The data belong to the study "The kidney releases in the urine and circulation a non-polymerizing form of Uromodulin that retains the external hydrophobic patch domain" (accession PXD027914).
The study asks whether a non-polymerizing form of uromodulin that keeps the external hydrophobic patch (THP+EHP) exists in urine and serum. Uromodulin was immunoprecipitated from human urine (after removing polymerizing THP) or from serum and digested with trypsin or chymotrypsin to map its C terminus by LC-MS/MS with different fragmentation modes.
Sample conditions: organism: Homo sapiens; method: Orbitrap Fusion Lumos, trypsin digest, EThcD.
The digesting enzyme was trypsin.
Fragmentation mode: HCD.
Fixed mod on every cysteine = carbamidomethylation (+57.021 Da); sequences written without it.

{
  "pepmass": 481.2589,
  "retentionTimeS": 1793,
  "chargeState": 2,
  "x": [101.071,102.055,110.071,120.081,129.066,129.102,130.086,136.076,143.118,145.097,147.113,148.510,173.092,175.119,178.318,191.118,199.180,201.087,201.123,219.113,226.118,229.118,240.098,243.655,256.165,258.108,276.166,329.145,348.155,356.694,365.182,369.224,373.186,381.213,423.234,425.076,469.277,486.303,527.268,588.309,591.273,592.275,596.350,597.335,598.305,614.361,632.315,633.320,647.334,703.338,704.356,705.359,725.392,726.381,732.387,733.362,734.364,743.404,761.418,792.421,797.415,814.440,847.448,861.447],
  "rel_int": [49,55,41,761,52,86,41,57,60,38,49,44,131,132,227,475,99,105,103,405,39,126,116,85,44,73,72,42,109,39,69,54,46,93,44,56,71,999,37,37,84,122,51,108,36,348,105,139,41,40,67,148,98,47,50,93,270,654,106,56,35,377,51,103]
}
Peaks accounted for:
175.119  y1
276.166  y2
486.303  y4
243.655  y4^2+
614.361  y5
743.404  y6
814.440  y7
219.113  b2
348.155  b3
469.277  y4-NH3
596.350  y5-H2O
597.335  y5-NH3
725.392  y6-H2O
726.381  y6-NH3
797.415  y7-NH3
191.118  a2
173.092  AE-CO internal
201.087  AE internal
226.118  QP internal
240.098  EQ-H2O internal
258.108  EQ internal
329.145  AEQ internal
101.071  immonium Q
102.055  immonium E
120.081  immonium F
Likeliest peptide: FAEQPLTR, probability 99%
Chemical formula: C43H68N12O13
Calculated mass: 960.5029 Da
Mass error: +0.4 ppm
Explained intensity: 64%
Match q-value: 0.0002